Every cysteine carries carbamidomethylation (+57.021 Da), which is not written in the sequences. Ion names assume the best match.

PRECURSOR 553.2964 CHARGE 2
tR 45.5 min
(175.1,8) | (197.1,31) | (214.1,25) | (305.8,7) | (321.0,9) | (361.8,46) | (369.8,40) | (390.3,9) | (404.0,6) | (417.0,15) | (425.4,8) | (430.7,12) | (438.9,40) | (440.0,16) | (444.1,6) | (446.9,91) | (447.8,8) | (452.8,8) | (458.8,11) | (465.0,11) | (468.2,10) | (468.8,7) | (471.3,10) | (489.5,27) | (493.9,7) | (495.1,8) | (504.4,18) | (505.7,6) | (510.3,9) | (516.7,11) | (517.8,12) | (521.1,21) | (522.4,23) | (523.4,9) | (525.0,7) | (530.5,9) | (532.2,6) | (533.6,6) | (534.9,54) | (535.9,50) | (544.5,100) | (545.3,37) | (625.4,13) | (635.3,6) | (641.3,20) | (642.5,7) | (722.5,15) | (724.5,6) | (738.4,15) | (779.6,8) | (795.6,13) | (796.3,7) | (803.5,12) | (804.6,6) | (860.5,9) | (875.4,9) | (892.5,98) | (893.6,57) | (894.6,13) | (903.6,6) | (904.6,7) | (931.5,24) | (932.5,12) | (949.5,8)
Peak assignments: 175.1 [y(1)], 197.1 [b(2)-NH3], 214.1 [b(2)], 369.8 [y(8)++], 446.9 [y(10)++], 471.3 [y(5)], 510.3 [y(6)-H2O], 544.5 [precursor-H2O++], 635.3 [b(7)], 641.3 [y(7)], 738.4 [y(8)], 803.5 [b(9)], 804.6 [b(9) M+1], 860.5 [b(10)], 875.4 [y(10)-NH3], 892.5 [y(10)], 893.6 [y(10) M+1], 903.6 [a(11)], 931.5 [b(11)], 932.5 [b(11) M+1]
Possible peptides:
#1 GRPGPP(+15.99)GPAGAR: 0.60
#2 GRP(+15.99)GPPGPAGAR: 0.10
#3 another sequence or form: 0.30
Same sequence; the site is what is uncertain.
Neutral mass: 1104.578 Da

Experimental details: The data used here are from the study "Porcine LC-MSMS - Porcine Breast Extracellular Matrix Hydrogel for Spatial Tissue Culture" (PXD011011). Material from Sus scrofa domesticus was analysed. Recorded for this sample: material: decellularized breast fatty tissue extracellular matrix. enzyme=trypsin. Instrument used: LTQ Orbitrap Elite. Fragment m/z values are accurate only to about 0.5.